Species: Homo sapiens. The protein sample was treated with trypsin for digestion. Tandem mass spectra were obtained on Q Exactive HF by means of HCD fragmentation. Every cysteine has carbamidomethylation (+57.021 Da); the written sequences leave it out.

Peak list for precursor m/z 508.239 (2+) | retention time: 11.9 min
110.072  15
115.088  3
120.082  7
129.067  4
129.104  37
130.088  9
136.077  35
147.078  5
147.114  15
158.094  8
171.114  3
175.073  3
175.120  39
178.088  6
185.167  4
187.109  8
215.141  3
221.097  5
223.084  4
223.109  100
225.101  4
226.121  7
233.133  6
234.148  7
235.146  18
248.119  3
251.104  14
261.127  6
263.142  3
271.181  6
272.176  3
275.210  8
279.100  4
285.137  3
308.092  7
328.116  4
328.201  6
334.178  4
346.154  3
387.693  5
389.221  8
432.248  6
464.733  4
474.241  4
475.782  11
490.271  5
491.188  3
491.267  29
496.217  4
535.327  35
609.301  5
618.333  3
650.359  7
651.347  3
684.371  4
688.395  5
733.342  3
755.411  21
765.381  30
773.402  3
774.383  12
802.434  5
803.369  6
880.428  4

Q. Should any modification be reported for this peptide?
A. Modifications to report: none.

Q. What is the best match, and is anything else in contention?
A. SYDDPYKK
Confidence: near certain, 99%
Also possible: -

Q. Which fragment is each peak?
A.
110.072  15 n/a
115.088  3 n/a
120.082  7 n/a
129.067  4 n/a
129.104  37 y1-H2O
130.088  9 y1-NH3
136.077  35 immonium Y
147.078  5 n/a
147.114  15 y1
158.094  8 n/a
171.114  3 n/a
175.073  3 n/a
175.120  39 n/a
178.088  6 n/a
185.167  4 n/a
187.109  8 n/a
215.141  3 n/a
221.097  5 n/a
223.084  4 n/a
223.109  100 a2
225.101  4 n/a
226.121  7 n/a
233.133  6 n/a
234.148  7 n/a
235.146  18 n/a
248.119  3 n/a
251.104  14 b2
261.127  6 n/a
263.142  3 n/a
271.181  6 n/a
272.176  3 n/a
275.210  8 y2
279.100  4 n/a
285.137  3 n/a
308.092  7 n/a
328.116  4 internal DDP
328.201  6 n/a
334.178  4 n/a
346.154  3 n/a
387.693  5 n/a
389.221  8 internal PYK
432.248  6 n/a
464.733  4 y7^2+
474.241  4 n/a
475.782  11 n/a
490.271  5 n/a
491.188  3 n/a
491.267  29 n/a
496.217  4 n/a
535.327  35 y4
609.301  5 n/a
618.333  3 n/a
650.359  7 y5
651.347  3 n/a
684.371  4 n/a
688.395  5 n/a
733.342  3 n/a
755.411  21 n/a
765.381  30 y6
773.402  3 n/a
774.383  12 n/a
802.434  5 n/a
803.369  6 n/a
880.428  4 n/a

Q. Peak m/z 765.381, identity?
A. m/z 765.381 is labelled y6, which refers to the last 6 residues (DDPYKK), charge 1+.

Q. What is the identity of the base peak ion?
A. The identity of the m/z 223.109 peak is a2: the first 2 residues (SY), charge 1+, minus CO.

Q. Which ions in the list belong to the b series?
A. b2.